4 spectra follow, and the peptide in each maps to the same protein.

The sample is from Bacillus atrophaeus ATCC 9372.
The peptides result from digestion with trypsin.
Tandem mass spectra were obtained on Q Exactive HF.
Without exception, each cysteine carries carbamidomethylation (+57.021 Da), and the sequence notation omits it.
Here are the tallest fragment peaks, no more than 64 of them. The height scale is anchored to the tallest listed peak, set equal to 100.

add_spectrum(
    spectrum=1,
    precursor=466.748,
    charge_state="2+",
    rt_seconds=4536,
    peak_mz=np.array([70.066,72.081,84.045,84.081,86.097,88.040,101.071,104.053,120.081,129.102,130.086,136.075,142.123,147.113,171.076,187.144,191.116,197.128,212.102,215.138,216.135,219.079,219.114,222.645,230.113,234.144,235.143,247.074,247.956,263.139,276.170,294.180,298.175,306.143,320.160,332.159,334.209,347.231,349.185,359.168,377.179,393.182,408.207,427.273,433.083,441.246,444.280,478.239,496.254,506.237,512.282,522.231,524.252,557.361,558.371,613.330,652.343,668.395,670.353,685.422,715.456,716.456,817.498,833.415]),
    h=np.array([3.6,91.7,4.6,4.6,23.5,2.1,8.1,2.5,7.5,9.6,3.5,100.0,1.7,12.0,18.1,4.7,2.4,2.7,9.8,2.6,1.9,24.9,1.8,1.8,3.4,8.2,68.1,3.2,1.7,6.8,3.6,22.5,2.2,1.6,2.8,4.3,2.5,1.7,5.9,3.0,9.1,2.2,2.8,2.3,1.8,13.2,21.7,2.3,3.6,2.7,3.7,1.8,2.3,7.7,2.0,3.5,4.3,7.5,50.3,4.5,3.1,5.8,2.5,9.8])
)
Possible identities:
* VYGTAFFK, 0.99
Marked peaks:
- y1, 147.113
- y2, 294.180
- y3, 441.246
- y4, 512.282
- y5, 613.330
- y6, 670.353
- y7, 833.415
- b2, 263.139
- b3, 320.160
- y1-H2O, 129.102
- y1-NH3, 130.086
- y2-H2O, 276.170
- y6-H2O, 652.343
- y7-H2O²⁺, 408.207
- a2, 235.143
- int AF-CO, 191.116
- int GTA-H2O, 212.102
- int AF, 219.114
- int GTA, 230.113
- int GTAF, 377.179
- immonium V, 72.081
- immonium K-NH3, 84.081
- immonium F, 120.081
- immonium Y, 136.075

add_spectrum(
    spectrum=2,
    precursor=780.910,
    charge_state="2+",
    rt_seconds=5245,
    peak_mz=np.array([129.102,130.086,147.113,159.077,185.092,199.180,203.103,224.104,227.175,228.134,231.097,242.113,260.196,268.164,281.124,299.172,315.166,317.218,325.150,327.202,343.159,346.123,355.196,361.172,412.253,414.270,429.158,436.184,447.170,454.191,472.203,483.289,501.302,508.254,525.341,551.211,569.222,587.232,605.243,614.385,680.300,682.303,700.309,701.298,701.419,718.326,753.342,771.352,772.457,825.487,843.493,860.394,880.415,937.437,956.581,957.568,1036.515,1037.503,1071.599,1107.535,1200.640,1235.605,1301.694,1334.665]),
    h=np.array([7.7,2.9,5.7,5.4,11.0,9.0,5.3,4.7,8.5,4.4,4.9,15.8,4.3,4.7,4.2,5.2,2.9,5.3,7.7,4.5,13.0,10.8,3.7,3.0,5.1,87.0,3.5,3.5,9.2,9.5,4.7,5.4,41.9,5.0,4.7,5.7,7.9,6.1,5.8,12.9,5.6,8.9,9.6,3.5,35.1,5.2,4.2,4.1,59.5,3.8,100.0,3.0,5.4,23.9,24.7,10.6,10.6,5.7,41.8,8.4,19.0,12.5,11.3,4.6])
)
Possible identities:
* GTTTEDIAASISPGLK, 0.99
Marked peaks:
- y1, 147.113
- y2, 260.196
- y3, 317.218
- y4, 414.270
- y5, 501.302
- y6, 614.385
- y7, 701.419
- y8, 772.457
- y9, 843.493
- y10, 956.581
- y11, 1071.599
- y12, 1200.640
- y13, 1301.694
- b2, 159.077
- b4, 361.172
- b6, 605.243
- b7, 718.326
- b9, 860.394
- y1-H2O, 129.102
- y1-NH3, 130.086
- y5-H2O, 483.289
- y9-H2O, 825.487
- b3-H2O, 242.113
- b4-H2O, 343.159
- b5-H2O, 472.203
- b6-H2O, 587.232
- b7-H2O, 700.309
- b8-H2O, 771.352
- int SP, 185.092
- int TT, 203.103
- int TE, 231.097
- int PGL, 268.164
- int TED, 346.123
- int ISPG, 355.196
- int TTED, 447.170

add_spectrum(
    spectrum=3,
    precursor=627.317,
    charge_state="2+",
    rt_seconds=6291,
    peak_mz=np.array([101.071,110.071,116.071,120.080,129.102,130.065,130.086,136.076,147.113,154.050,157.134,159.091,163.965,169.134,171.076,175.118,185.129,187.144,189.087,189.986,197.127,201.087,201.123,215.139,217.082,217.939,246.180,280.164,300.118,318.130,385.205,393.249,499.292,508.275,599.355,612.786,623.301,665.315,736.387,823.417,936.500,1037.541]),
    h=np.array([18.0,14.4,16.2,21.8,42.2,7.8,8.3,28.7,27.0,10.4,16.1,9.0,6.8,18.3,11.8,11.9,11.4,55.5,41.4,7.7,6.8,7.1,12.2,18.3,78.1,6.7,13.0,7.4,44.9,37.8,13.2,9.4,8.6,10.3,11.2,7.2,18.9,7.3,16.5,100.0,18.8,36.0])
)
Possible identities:
* SETISLDDFVK, 0.99
Marked peaks:
- y1, 147.113
- y2, 246.180
- y3, 393.249
- y4, 508.275
- y5, 623.301
- y6, 736.387
- y7, 823.417
- y8, 936.500
- y9, 1037.541
- b2, 217.082
- b3, 318.130
- y1-H2O, 129.102
- y1-NH3, 130.086
- b3-H2O, 300.118
- a2, 189.087
- int TI-CO, 187.144
- int TI-H2O, 197.127
- int IS, 201.123
- int TI, 215.139
- immonium F, 120.080

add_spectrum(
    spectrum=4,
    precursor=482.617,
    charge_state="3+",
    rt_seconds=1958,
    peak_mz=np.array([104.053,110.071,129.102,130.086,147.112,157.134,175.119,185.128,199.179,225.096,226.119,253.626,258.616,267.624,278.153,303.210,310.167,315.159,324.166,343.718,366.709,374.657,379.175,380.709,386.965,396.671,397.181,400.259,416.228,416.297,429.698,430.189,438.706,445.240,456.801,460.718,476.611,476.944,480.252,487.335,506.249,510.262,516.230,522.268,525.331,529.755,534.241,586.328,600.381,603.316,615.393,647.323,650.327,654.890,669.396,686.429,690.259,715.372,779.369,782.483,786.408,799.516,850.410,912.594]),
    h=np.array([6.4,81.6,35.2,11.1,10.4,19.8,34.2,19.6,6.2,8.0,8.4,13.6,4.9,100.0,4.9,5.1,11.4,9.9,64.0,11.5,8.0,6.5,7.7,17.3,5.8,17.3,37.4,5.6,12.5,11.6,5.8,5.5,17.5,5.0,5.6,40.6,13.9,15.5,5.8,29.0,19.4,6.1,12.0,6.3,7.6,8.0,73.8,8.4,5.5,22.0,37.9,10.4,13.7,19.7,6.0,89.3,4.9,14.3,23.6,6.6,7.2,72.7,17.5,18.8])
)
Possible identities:
* HSTAHLLAQAIKR, 0.99
Marked peaks:
- y1, 175.119
- y2, 303.210
- y3, 416.297
- y4, 487.335
- y5, 615.393
- y6, 686.429
- y6²⁺, 343.718
- y7, 799.516
- y7²⁺, 400.259
- y8, 912.594
- y8²⁺, 456.801
- y9²⁺, 525.331
- y12²⁺, 654.890
- b2, 225.096
- b4, 397.181
- b5, 534.241
- b5²⁺, 267.624
- b6, 647.323
- b6²⁺, 324.166
- b7²⁺, 380.709
- b8²⁺, 416.228
- b9²⁺, 480.252
- y6-NH3, 669.396
- y7-NH3, 782.483
- b4-H2O, 379.175
- b5-H2O, 516.230
- b5-H2O²⁺, 258.616
- b6-H2O²⁺, 315.159
- a5, 506.249
- prec-H2O³⁺, 476.611
- prec-NH3³⁺, 476.944
- int LA-CO, 157.134
- int LA, 185.128
- immonium H, 110.071

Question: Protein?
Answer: Threonine--tRNA ligase (thrS, A0ABM5LZS5).

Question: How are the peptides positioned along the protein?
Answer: GTTTEDIAASISPGLK (20-35), HSTAHLLAQAIKR (76-88), VYGTAFFK (220-227), SETISLDDFVK (625-635).

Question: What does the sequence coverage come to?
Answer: Coverage by residue: 48 of 643 (7%).